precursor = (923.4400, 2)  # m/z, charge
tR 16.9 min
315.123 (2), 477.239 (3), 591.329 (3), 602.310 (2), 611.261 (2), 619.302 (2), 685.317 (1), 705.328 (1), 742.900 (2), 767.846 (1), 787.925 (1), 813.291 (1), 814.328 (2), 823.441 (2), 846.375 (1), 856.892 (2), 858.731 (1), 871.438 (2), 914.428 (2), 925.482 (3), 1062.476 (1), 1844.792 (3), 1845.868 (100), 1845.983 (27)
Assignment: HC[Carbamidomethyl]AEISDPTMLLTTEK - 60%
Ion assignments:
591.329: y5+
611.261: b5+
914.428: parent-H2O++
1845.868: parent+

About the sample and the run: Source species: Saccharomyces cerevisiae. Experimental condition: strain: BY4741; material: isolated vacuoles; genotype: vps35 deletion; time: stationary phase. Enzymatic digestion was performed using trypsin. Run on timsTOF Pro.